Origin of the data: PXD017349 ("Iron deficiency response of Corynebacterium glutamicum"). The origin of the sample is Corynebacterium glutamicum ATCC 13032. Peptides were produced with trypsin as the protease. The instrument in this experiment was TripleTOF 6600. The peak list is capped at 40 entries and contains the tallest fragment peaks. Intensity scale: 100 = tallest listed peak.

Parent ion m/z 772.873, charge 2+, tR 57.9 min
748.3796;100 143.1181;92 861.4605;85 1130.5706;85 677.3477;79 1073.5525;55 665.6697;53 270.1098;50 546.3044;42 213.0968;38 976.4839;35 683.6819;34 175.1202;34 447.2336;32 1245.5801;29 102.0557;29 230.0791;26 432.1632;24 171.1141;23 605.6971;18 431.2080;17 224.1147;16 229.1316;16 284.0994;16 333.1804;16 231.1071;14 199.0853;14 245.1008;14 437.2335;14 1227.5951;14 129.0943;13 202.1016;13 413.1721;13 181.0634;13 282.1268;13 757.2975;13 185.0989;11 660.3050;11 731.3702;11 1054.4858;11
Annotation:
ion	m/z
y1	175.1202
y4	447.2336
y5	546.3044
y6	677.3477
y7	748.3796
y8	861.4605
y9	976.4839
y10	1073.5525
y11	1130.5706
y12	1245.5801
b2	171.1141
y2-NH3	229.1316
y6-NH3	660.3050
y7-NH3	731.3702
y12-H2O	1227.5951
a2	143.1181
internal-DGP	270.1098
imm. E	102.0557
Proposed peptide: GLEDGPDLAMVNSAR (very high, 99%)
Modifications: none; Theoretical neutral mass: 1543.7301 Da; Protein match: Isocitrate dehydrogenase [NADP] (icd, P50216); Position in protein: 318-332; Organism: Corynebacterium glutamicum; Precursor neutral mass: 1543.731 Da; Residues whose order the peaks leave open: G1-L2, N12-A14